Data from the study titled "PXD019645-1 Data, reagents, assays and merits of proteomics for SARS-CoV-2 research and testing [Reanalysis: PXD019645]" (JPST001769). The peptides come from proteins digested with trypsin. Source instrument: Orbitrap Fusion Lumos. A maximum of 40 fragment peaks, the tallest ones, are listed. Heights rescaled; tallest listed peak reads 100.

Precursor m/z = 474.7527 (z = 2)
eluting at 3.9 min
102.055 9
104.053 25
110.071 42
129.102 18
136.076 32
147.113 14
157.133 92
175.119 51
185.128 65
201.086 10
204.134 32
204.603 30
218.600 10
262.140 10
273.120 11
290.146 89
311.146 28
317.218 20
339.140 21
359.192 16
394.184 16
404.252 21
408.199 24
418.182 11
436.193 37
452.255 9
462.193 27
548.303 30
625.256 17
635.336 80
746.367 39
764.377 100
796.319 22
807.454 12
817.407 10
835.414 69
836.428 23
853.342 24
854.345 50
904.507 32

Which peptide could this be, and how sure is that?
LAESGSSLGK
Confidence: 0.99

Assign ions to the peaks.
immonium E = 102.055; y1-H2O = 129.102; y1 = 147.113; a2 = 157.133; b2 = 185.128; int AE = 201.086; y2 = 204.134; y3 = 317.218; y4 = 404.252; y6 = 548.303; y7 = 635.336; y8-H2O = 746.367; y8 = 764.377; y9-H2O = 817.407; y9 = 835.414

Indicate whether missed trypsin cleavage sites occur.
None present.

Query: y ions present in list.
y1, y2, y3, y4, y6, y7, y8 and y9.

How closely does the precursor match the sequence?
Calculated m/z 474.7535 implies an error of -1.6 ppm.